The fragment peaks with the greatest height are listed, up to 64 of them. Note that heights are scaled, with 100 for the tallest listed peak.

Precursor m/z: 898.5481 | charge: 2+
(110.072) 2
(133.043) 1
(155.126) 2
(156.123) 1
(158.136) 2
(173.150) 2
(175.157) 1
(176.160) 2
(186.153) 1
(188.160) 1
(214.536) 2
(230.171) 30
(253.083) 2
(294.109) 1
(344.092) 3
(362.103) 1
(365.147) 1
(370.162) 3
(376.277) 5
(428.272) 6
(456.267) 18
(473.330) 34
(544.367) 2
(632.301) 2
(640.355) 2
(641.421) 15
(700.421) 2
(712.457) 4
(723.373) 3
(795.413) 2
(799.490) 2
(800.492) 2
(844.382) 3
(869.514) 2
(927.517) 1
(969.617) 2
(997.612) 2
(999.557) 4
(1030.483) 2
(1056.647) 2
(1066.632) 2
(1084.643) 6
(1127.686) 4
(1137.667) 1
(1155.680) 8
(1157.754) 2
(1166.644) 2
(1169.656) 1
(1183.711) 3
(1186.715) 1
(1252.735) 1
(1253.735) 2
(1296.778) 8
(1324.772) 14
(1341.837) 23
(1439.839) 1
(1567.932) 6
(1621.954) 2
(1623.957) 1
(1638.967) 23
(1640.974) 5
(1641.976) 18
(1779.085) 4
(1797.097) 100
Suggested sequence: [+229.1629]-PEPSK[+229.1629]SAPAPK[+229.1629] 99%
Theoretical neutral mass: 1795.0812 Da; Mass error: +0.2 ppm; Share of listed intensity explained: 36%; Bond coverage: 8 of 10; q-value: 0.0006; Order not shown by the fragments: P1-E2, P3-S4
Fragment assignments:
m/z 230.17: cleaved tag
m/z 376.28: y(1)
m/z 428.27: a(2)
m/z 456.27: b(2)
m/z 473.33: y(2)
m/z 544.37: y(3)
m/z 640.36: b(4)
m/z 641.42: y(4)
m/z 700.42: int. PSK[+229.1629]SA
m/z 712.46: y(5)
m/z 799.49: y(6)
m/z 969.62: a(5)
m/z 997.61: b(5)
m/z 1056.65: a(6)
m/z 1066.63: b(6)-18
m/z 1084.64: b(6)
m/z 1127.69: a(7)
m/z 1137.67: b(7)-18
m/z 1155.68: b(7)
m/z 1252.74: b(8)

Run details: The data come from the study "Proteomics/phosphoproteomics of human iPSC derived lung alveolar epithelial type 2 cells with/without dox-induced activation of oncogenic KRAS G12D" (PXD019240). The sample comes from Homo sapiens. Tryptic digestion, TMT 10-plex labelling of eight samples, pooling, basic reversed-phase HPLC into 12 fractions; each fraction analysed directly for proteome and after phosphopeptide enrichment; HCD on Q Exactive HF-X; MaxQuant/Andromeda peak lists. Sample details: strain: iPSC line with NKX2-1 GFP and SFTPC tdTomato reporters; material: iPSC-derived alveolar epithelial type 2 cells; genotype: doxycycline-inducible KRAS G12D in AAVS1; extract: whole proteome; tmt mix: doxycycline vs vehicle. Proteolytic enzyme: trypsin. Acquisition was done on Q Exactive HF-X. The software merged each recognised isotope cluster into one peak at charge 1.